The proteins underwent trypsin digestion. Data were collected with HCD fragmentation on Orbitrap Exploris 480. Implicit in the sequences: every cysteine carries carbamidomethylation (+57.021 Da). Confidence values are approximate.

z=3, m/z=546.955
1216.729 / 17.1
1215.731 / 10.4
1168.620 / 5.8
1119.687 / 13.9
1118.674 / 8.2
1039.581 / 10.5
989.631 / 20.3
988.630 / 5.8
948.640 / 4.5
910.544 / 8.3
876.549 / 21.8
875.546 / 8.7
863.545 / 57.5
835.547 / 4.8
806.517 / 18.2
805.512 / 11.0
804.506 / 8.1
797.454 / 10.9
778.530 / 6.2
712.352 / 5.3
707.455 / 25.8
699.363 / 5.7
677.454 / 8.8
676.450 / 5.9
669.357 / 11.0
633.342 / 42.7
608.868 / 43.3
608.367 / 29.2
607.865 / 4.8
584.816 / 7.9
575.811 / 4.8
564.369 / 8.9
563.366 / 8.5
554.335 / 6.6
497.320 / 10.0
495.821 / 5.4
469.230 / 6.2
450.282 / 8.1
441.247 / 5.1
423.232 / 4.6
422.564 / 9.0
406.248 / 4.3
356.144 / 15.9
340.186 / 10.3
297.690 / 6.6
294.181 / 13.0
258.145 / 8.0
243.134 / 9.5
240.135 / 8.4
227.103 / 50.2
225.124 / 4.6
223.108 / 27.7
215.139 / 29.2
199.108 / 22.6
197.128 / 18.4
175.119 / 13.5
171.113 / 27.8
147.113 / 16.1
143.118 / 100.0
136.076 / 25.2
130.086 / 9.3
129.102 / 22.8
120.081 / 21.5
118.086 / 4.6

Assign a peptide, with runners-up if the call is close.
  ELMPEEIKDIFFK - 99%

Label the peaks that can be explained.
mz,ion
633.342,y10++
215.139,a2
129.102,y1-H2O
120.081,immonium F
147.113,y1
356.144,int. PEE
294.181,y2
669.357,y5
797.454,y6
1039.581,y8
243.134,b2
130.086,y1-NH3
422.564,y10+++
910.544,y7
584.816,y9++
554.335,y4
469.230,int. PEEI
1168.620,y9
712.352,int. PEEIKD
441.247,y3
575.811,y9-H2O++
225.124,b2-H2O
Probable co-eluting peptide: GISYPELAQLIFKR (3+), giving b2 171.113, y1 175.119, b3 258.145, y3 450.282, y4 563.366, y5 676.450, y6 804.506, y7 875.546, y8 988.630